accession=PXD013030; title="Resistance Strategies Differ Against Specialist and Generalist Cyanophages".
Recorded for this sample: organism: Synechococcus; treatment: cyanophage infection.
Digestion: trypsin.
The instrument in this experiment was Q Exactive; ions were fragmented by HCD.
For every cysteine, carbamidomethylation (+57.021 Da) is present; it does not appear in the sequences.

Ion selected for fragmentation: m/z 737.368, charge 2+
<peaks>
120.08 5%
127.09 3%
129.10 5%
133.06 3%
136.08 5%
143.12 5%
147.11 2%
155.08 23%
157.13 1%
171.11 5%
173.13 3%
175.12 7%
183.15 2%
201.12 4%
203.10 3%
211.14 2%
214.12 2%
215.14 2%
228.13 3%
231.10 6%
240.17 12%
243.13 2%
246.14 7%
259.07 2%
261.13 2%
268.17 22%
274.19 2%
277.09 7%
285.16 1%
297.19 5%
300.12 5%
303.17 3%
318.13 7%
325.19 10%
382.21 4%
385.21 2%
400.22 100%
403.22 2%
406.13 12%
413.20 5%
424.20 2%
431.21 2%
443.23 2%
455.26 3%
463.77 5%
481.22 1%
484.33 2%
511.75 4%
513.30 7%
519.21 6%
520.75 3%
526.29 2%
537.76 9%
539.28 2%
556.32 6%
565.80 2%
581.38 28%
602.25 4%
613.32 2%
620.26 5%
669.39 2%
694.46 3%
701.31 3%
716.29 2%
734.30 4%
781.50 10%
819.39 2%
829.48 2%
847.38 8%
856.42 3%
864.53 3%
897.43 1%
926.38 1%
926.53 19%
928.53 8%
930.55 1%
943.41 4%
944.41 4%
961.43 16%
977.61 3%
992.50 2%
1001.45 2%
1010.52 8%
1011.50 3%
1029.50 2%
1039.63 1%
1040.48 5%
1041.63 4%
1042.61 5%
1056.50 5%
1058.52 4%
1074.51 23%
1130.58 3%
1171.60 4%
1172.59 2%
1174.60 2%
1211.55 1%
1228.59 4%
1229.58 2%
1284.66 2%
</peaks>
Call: M[Oxidation]EELTGGLNLPGLGG
Probability correct: 99%
Runners-up: none
Share of listed intensity explained: 47%; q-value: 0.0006; Residues the ladder does not order: M1-E2
Fragment annotation:
* 133.06 = y2
* 228.13 = y3-H2O
* 246.14 = y3
* 259.07 = b2-H2O
* 268.17 = int. LPG
* 277.09 = b2
* 285.16 = y4-H2O
* 303.17 = y4
* 325.19 = int. NLP
* 382.21 = int. NLPG
* 400.22 = y5
* 406.13 = b3
* 513.30 = y6
* 519.21 = b4
* 602.25 = b5-H2O
* 620.26 = b5
* 716.29 = b7-H2O
* 734.30 = b7
* 819.39 = a8
* 847.38 = b8
* 897.43 = b9-CH4SO
* 943.41 = b9-H2O
* 944.41 = b9-NH3
* 961.43 = b9
* 1010.52 = b10-CH4SO
* 1056.50 = b10-H2O
* 1074.51 = b10
* 1211.55 = b12-NH3
* 1228.59 = b12
Looks chimeric with: VRIEDAGDTTLLPGELIELR (3+), giving y1 175.12, y7 829.48, b8 856.42, y8 926.53, b10 1058.52, b11 1171.60